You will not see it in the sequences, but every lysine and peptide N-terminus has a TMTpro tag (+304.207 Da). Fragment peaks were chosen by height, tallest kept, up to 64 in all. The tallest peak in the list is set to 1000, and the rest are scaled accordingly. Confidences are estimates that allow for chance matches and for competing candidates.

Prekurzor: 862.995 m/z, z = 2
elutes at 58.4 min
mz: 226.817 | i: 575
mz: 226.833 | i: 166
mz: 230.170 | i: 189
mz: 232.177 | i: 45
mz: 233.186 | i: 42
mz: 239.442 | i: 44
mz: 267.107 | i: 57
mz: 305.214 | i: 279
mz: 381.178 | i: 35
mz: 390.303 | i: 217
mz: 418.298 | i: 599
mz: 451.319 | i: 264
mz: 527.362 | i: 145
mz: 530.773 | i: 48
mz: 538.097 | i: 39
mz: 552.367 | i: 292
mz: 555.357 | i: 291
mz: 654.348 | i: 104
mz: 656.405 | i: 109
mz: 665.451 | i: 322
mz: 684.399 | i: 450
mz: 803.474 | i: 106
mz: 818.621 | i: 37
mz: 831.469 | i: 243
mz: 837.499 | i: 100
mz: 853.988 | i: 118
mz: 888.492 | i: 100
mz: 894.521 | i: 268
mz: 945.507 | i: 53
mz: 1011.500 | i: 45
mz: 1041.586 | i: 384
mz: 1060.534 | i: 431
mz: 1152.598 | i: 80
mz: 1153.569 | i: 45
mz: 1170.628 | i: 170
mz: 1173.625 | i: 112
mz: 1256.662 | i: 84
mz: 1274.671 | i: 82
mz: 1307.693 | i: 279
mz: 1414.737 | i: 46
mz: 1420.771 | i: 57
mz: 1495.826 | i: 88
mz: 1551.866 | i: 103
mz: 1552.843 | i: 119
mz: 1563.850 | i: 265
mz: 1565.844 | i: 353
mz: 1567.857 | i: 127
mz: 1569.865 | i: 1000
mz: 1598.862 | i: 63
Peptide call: LHEFGGDITK
Probability correct: 99%
Calculated monoisotopic mass: 1723.9754 Da; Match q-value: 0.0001
Matched peaks:
mz: 226.817 | i: 575 | ion: ?
mz: 226.833 | i: 166 | ion: ?
mz: 230.170 | i: 189 | ion: ?
mz: 232.177 | i: 45 | ion: ?
mz: 233.186 | i: 42 | ion: ?
mz: 239.442 | i: 44 | ion: ?
mz: 267.107 | i: 57 | ion: int(HE)
mz: 305.214 | i: 279 | ion: intact tag
mz: 381.178 | i: 35 | ion: ?
mz: 390.303 | i: 217 | ion: a1
mz: 418.298 | i: 599 | ion: b1
mz: 451.319 | i: 264 | ion: y1
mz: 527.362 | i: 145 | ion: a2
mz: 530.773 | i: 48 | ion: b7++
mz: 538.097 | i: 39 | ion: ?
mz: 552.367 | i: 292 | ion: y2
mz: 555.357 | i: 291 | ion: b2
mz: 654.348 | i: 104 | ion: y9++
mz: 656.405 | i: 109 | ion: a3
mz: 665.451 | i: 322 | ion: y3
mz: 684.399 | i: 450 | ion: b3
mz: 803.474 | i: 106 | ion: a4
mz: 818.621 | i: 37 | ion: ?
mz: 831.469 | i: 243 | ion: b4
mz: 837.499 | i: 100 | ion: y5
mz: 853.988 | i: 118 | ion: precursor-H2O++
mz: 888.492 | i: 100 | ion: b5
mz: 894.521 | i: 268 | ion: y6
mz: 945.507 | i: 53 | ion: b6
mz: 1011.500 | i: 45 | ion: ?
mz: 1041.586 | i: 384 | ion: y7
mz: 1060.534 | i: 431 | ion: b7
mz: 1152.598 | i: 80 | ion: ?
mz: 1153.569 | i: 45 | ion: ?
mz: 1170.628 | i: 170 | ion: y8
mz: 1173.625 | i: 112 | ion: b8
mz: 1256.662 | i: 84 | ion: b9-H2O
mz: 1274.671 | i: 82 | ion: b9
mz: 1307.693 | i: 279 | ion: y9
mz: 1414.737 | i: 46 | ion: ?
mz: 1420.771 | i: 57 | ion: ?
mz: 1495.826 | i: 88 | ion: ?
mz: 1551.866 | i: 103 | ion: ?
mz: 1552.843 | i: 119 | ion: ?
mz: 1563.850 | i: 265 | ion: ?
mz: 1565.844 | i: 353 | ion: ?
mz: 1567.857 | i: 127 | ion: ?
mz: 1569.865 | i: 1000 | ion: ?
mz: 1598.862 | i: 63 | ion: ?

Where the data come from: Digest: trypsin. Analysis was carried out on Orbitrap Fusion Lumos.